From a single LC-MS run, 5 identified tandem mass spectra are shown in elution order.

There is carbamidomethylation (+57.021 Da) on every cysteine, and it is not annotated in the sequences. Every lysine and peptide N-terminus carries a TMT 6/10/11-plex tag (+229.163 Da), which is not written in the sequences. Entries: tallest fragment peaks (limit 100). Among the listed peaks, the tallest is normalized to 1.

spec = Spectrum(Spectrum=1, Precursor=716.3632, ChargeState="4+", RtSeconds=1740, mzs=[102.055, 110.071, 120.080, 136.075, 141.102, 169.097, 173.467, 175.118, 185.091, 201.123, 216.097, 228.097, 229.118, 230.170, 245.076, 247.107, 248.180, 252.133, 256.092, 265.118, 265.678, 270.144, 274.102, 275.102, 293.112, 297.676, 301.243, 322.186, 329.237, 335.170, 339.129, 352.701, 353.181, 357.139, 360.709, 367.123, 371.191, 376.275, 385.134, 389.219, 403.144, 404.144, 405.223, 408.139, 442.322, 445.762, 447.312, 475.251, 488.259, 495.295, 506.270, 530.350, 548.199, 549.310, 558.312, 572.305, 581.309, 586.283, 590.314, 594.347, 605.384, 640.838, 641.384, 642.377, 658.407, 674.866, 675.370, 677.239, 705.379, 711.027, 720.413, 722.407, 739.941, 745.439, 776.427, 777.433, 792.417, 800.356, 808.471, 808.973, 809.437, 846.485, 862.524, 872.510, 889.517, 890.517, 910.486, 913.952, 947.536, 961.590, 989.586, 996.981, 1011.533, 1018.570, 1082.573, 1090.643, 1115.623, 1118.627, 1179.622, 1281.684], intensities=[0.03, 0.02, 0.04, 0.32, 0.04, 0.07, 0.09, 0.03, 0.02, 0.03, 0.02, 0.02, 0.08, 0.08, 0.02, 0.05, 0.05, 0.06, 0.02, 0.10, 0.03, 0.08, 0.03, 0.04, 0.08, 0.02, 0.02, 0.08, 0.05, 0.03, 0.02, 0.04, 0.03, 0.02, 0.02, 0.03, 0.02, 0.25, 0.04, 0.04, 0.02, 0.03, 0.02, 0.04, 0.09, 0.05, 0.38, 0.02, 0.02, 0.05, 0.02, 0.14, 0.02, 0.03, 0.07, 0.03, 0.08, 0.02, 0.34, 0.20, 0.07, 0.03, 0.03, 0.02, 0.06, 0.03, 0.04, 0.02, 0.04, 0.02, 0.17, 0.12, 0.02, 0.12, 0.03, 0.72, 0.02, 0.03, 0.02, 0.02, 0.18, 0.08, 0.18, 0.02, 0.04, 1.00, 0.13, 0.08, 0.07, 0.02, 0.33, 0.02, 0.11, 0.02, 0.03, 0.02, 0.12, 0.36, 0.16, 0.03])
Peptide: VLYDGLVEYEDGTPATTSQM(+15.99)AK
Assignment confidence: 99%
PTMs: oxidation on M20
Molecular formula: C120[13C]8H202N26[15N]2O43S
Backbone bonds with an ion: 19 of 21
Organism: Chaetomium thermophilum
Annotation: 376.275 -> y1; 447.312 -> y2; 594.347 -> y3; 297.676 -> y3++; 722.407 -> y4; 809.437 -> y5; 405.223 -> y5++; 910.486 -> y6; 1011.533 -> y7; 506.270 -> y7++; 1082.573 -> y8; 1179.622 -> y9; 590.314 -> y9++; 640.838 -> y10++; 329.237 -> b1; 442.322 -> b2; 605.384 -> b3; 720.413 -> b4; 777.433 -> b5; 890.517 -> b6; 989.586 -> b7; 1118.627 -> b8; 1281.684 -> b9; 530.350 -> y3-CH4SO; 265.678 -> y3-CH4SO++; 658.407 -> y4-CH4SO; 705.379 -> y4-NH3; 745.439 -> y5-CH4SO; 792.417 -> y5-NH3; 846.485 -> y6-CH4SO; 947.536 -> y7-CH4SO; 1018.570 -> y8-CH4SO; 1115.623 -> y9-CH4SO; 558.312 -> y9-CH4SO++; 581.309 -> y9-H2O++; 872.510 -> b6-H2O; 301.243 -> a1; 862.524 -> a6; 961.590 -> a7; 141.102 -> PA-CO internal; 169.097 -> PA internal; 201.123 -> VE-CO internal; 216.097 -> SQ internal; 229.118 -> VE internal; 245.076 -> ED internal; 252.133 -> TPA-H2O internal; 256.092 -> DGT-H2O internal; 265.118 -> EY-CO internal; 270.144 -> TPA internal; 274.102 -> DGT internal; 275.102 -> EY-H2O internal; 293.112 -> EY internal; 371.191 -> TPAT internal; 403.144 -> EDGT internal; 408.139 -> YED internal; 586.283 -> PATTSQ internal; 102.055 -> E immonium; 136.075 -> Y immonium; 230.170 -> cleaved tag

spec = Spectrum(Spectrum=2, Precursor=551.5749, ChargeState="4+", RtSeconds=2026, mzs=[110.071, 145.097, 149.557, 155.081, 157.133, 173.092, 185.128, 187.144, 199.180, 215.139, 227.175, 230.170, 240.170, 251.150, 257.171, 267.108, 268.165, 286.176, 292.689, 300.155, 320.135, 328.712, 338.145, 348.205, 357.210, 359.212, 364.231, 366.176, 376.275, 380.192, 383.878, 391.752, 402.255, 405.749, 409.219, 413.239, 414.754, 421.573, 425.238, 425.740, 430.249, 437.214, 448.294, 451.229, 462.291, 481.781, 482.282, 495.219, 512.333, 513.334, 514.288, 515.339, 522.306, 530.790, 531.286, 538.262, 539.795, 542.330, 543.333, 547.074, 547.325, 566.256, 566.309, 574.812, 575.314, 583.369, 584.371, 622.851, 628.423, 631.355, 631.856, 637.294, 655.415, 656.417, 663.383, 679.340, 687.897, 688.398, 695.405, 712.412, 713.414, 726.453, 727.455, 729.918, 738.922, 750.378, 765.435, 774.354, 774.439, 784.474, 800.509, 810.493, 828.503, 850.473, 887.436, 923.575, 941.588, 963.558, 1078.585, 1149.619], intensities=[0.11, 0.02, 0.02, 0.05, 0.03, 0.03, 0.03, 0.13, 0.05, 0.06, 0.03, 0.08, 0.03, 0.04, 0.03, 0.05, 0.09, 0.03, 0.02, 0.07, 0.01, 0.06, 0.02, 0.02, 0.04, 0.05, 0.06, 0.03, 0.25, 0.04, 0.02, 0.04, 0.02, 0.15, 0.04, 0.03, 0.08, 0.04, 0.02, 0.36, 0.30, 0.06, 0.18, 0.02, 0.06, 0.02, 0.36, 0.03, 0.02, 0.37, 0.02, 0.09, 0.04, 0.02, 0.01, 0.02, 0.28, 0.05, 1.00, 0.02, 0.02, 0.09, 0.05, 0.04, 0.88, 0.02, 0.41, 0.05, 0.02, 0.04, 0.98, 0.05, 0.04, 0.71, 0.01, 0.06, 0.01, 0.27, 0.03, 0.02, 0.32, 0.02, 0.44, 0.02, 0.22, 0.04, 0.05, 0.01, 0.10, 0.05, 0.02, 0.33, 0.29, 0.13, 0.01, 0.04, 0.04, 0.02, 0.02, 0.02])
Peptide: EAILATLLADLHEAHK
Assignment confidence: 99%
PTMs: only the fixed ones
Molecular formula: C94[13C]8H169N23[15N]2O28
Backbone bonds with an ion: 15 of 15
Organism: Chaetomium thermophilum
Annotation: 376.275 -> y1; 513.334 -> y2; 257.171 -> y2++; 584.371 -> y3; 292.689 -> y3++; 713.414 -> y4; 357.210 -> y4++; 850.473 -> y5; 425.740 -> y5++; 963.558 -> y6; 482.282 -> y6++; 1078.585 -> y7; 539.795 -> y7++; 1149.619 -> y8; 575.314 -> y8++; 383.878 -> y8+++; 631.856 -> y9++; 421.573 -> y9+++; 688.398 -> y10++; 738.922 -> y11++; 774.439 -> y12++; 359.212 -> b1; 430.249 -> b2; 543.333 -> b3; 656.417 -> b4; 727.455 -> b5; 828.503 -> b6; 941.588 -> b7; 695.405 -> y4-H2O; 348.205 -> y4-H2O++; 530.790 -> y7-H2O++; 531.286 -> y7-NH3++; 566.309 -> y8-H2O++; 622.851 -> y9-H2O++; 729.918 -> y11-H2O++; 765.435 -> y12-H2O++; 810.493 -> b6-H2O; 923.575 -> b7-H2O; 402.255 -> a2; 515.339 -> a3; 628.423 -> a4; 800.509 -> a6; 547.074 -> prec-H2O++++; 547.325 -> prec-NH3++++; 145.097 -> AT-CO internal; 155.081 -> AT-H2O internal; 157.133 -> AI-CO internal; 173.092 -> AT internal; 185.128 -> AI internal; 187.144 -> TL-CO internal; 199.180 -> IL-CO internal; 215.139 -> TL internal; 227.175 -> IL internal; 251.150 -> LH internal; 267.108 -> HE internal; 268.165 -> LAT-H2O internal; 286.176 -> LAT internal; 300.155 -> LAD internal; 320.135 -> HEA-H2O internal; 338.145 -> HEA internal; 366.176 -> DLH internal; 380.192 -> LHE internal; 413.239 -> LLAD internal; 437.214 -> ADLH internal; 451.229 -> LHEA internal; 495.219 -> DLHE internal; 110.071 -> H immonium; 230.170 -> cleaved tag

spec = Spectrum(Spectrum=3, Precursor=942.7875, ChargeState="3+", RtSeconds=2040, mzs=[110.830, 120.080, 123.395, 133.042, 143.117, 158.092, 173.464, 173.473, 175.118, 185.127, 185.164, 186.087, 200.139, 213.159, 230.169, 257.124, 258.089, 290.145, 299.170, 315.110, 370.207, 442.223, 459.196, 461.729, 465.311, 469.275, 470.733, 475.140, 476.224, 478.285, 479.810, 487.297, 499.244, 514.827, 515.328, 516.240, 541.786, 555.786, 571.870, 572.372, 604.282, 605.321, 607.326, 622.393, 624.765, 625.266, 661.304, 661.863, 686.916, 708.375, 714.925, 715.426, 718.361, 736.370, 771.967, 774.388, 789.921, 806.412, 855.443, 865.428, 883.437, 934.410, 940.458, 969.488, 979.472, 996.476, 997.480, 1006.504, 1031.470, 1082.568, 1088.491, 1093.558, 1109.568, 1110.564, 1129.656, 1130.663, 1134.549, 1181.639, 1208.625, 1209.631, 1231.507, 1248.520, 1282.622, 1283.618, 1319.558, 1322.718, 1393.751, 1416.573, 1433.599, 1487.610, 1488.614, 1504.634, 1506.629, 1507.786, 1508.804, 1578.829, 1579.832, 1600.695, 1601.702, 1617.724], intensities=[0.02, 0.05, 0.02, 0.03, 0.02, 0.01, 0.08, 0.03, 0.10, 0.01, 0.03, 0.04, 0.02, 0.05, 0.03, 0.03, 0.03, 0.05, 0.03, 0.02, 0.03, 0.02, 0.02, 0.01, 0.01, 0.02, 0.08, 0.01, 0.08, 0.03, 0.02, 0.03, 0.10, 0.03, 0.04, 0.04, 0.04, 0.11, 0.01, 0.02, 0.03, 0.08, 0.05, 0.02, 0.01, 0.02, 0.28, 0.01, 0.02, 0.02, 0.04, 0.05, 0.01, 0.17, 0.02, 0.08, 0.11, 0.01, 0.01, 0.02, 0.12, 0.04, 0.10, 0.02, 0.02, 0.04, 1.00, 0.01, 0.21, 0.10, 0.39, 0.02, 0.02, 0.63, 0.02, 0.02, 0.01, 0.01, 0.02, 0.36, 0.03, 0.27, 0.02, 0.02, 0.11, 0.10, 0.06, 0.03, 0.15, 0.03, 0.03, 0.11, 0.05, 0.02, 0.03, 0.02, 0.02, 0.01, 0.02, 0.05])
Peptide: TFEEFGGIVLANACGPCIGQWDR
Assignment confidence: 99%
PTMs: only the fixed ones
Molecular formula: C122[13C]4H189N32[15N]O37S2
Backbone bonds with an ion: 21 of 22
Organism: Chaetomium thermophilum
Annotation: 175.118 -> y1; 290.145 -> y2; 476.224 -> y3; 604.282 -> y4; 661.304 -> y5; 774.388 -> y6; 934.410 -> y7; 1031.470 -> y8; 516.240 -> y8++; 1088.491 -> y9; 1248.520 -> y10; 624.765 -> y10++; 1319.558 -> y11; 1433.599 -> y12; 1504.634 -> y13; 1617.724 -> y14; 478.285 -> b2; 607.326 -> b3; 736.370 -> b4; 883.437 -> b5; 940.458 -> b6; 997.480 -> b7; 1110.564 -> b8; 1209.631 -> b9; 1322.718 -> b10; 1393.751 -> b11; 1507.786 -> b12; 1578.829 -> b13; 158.092 -> y1-NH3; 459.196 -> y3-NH3; 1416.573 -> y12-NH3; 1487.610 -> y13-NH3; 1600.695 -> y14-NH3; 718.361 -> b4-H2O; 865.428 -> b5-H2O; 979.472 -> b7-H2O; 708.375 -> a4; 855.443 -> a5; 969.488 -> a7; 1082.568 -> a8; 1181.639 -> a9; 185.127 -> LA internal; 185.164 -> IV-CO internal; 186.087 -> AN internal; 213.159 -> IV internal; 257.124 -> ANA internal; 258.089 -> PC internal; 299.170 -> LAN internal; 315.110 -> CGP internal; 370.207 -> LANA internal; 475.140 -> CGPC internal; 120.080 -> F immonium; 133.042 -> C(cam) immonium; 230.169 -> cleaved tag; 625.266 -> y10++ 13C; 1488.614 -> y13-NH3 13C; 1579.832 -> b13 13C; 1601.702 -> y14-NH3 13C

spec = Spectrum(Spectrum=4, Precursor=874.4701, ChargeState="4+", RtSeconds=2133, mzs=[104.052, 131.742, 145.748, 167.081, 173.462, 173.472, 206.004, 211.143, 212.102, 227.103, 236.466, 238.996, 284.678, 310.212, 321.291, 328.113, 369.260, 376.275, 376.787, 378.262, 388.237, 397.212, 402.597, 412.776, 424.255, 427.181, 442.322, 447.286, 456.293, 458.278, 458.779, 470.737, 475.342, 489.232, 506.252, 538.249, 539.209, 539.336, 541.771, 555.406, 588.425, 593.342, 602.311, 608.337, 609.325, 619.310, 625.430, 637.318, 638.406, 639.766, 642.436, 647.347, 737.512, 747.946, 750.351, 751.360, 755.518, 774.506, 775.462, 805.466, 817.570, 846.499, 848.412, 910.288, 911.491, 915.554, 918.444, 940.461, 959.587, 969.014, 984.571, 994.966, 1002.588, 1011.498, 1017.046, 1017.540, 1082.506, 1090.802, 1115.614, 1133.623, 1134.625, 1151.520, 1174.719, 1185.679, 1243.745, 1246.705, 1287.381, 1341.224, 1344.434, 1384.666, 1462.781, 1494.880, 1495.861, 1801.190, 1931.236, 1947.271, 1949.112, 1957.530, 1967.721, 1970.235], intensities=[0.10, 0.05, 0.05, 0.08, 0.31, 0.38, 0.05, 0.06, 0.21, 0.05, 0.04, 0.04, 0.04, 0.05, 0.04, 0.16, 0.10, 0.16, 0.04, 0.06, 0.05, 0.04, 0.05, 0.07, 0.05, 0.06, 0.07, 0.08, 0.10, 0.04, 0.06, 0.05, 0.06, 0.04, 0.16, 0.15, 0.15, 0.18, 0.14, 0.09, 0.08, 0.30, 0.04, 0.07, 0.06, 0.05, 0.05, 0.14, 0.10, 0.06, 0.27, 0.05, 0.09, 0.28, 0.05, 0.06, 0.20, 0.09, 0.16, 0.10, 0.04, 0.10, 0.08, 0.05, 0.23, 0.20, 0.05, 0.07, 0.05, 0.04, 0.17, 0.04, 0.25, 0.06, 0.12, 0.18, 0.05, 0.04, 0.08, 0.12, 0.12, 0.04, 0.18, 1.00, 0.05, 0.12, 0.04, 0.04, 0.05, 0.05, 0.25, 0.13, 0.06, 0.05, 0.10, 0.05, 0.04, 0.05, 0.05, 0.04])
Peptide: VLLSICSMLTDPNPDDPLVPEIAHVYK
Assignment confidence: 99%
PTMs: only the fixed ones
Molecular formula: C152[13C]8H258N34[15N]2O46S2
Backbone bonds with an ion: 19 of 26
Organism: Chaetomium thermophilum
Annotation: 376.275 -> y1; 539.336 -> y2; 638.406 -> y3; 775.462 -> y4; 388.237 -> y4++; 846.499 -> y5; 959.587 -> y6; 1185.679 -> y8; 593.342 -> y8++; 1494.880 -> y11; 747.946 -> y11++; 805.466 -> y12++; 911.491 -> y14++; 1017.046 -> y16++; 442.322 -> b2; 555.406 -> b3; 642.436 -> b4; 755.518 -> b5; 915.554 -> b6; 1002.588 -> b7; 1133.623 -> b8; 1246.705 -> b9; 1462.781 -> b11; 737.512 -> b5-H2O; 984.571 -> b7-H2O; 1115.614 -> b8-H2O; 211.143 -> PL internal; 212.102 -> PN internal; 227.103 -> PE internal; 310.212 -> PLV internal; 328.113 -> PDD internal; 538.249 -> PDDPL internal; 539.209 -> PNPDD internal; 637.318 -> PDDPLV internal; 647.347 -> PEIAHV internal; 104.052 -> M immonium; 1017.540 -> y16++ 13C; 1134.625 -> b8 13C

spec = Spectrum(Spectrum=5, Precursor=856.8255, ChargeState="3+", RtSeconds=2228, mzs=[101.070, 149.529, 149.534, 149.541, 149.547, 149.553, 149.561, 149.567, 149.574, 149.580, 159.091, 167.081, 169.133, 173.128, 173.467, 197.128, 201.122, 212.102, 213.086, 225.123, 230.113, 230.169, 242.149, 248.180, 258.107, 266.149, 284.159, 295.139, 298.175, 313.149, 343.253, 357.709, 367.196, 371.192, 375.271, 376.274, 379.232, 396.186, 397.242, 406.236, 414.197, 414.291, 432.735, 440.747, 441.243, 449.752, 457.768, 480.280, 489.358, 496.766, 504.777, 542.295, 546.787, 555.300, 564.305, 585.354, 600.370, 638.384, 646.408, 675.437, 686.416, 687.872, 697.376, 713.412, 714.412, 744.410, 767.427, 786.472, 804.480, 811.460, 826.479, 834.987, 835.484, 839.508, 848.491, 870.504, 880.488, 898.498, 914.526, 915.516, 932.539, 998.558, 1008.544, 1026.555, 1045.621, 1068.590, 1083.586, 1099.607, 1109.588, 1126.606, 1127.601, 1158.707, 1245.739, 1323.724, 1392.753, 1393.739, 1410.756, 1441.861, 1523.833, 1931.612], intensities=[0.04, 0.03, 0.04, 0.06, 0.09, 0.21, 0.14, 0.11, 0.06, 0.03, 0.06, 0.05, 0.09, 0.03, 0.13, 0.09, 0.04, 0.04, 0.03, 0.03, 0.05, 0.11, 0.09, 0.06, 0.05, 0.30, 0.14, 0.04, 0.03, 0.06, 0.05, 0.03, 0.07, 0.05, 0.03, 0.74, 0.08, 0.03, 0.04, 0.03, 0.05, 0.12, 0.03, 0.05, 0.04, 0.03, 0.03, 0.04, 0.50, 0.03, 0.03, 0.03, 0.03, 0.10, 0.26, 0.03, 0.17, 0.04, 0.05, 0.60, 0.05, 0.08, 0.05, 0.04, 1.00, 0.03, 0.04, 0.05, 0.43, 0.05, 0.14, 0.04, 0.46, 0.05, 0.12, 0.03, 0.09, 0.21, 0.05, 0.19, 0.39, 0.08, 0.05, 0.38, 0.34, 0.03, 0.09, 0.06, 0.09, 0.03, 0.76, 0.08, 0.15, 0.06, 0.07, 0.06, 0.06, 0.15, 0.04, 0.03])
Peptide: LAWNPSQTPVSILQEWIK
Assignment confidence: 99%
PTMs: only the fixed ones
Molecular formula: C115[13C]8H192N26[15N]2O31
Backbone bonds with an ion: 16 of 17
Organism: Chaetomium thermophilum
Annotation: 376.274 -> y1; 489.358 -> y2; 675.437 -> y3; 804.480 -> y4; 932.539 -> y5; 1045.621 -> y6; 1158.707 -> y7; 1245.739 -> y8; 1441.861 -> y10; 343.253 -> b1; 414.291 -> b2; 600.370 -> b3; 714.412 -> b4; 811.460 -> b5; 898.498 -> b6; 1026.555 -> b7; 1127.601 -> b8; 1323.724 -> b10; 1410.756 -> b11; 1523.833 -> b12; 786.472 -> y4-H2O; 914.526 -> y5-H2O; 915.516 -> y5-NH3; 457.768 -> y5-H2O++; 870.504 -> y13-H2O++; 880.488 -> b6-H2O; 1008.544 -> b7-H2O; 1109.588 -> b8-H2O; 1392.753 -> b11-H2O; 1393.739 -> b11-NH3; 686.416 -> a4; 998.558 -> a7; 1099.607 -> a8; 169.133 -> PV-CO internal; 173.128 -> SI-CO internal; 197.128 -> PV internal; 201.122 -> SI internal; 212.102 -> NP internal; 230.113 -> QT internal; 242.149 -> LQ internal; 258.107 -> QE internal; 266.149 -> PVS-H2O internal; 284.159 -> PVS internal; 295.139 -> PSQ-H2O internal; 298.175 -> TPV internal; 313.149 -> PSQ internal; 371.192 -> LQE internal; 397.242 -> PVSI internal; 414.197 -> PSQT internal; 638.384 -> PVSILQ internal; 101.070 -> Q immonium; 159.091 -> W immonium; 230.169 -> cleaved tag

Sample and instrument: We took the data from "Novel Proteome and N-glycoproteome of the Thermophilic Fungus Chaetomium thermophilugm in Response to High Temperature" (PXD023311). The origin of the sample is Thermochaetoides thermophila. Conditions of this sample: strain: CGMCC 3.17990; material: mycelium; medium: CCM medium; time: 3 days growth; temperature: 30, 50 and 55 °C mixed in one TMT set; fraction: 11. Enzyme: trypsin. Tandem mass spectra were obtained on Q Exactive Plus by means of HCD fragmentation.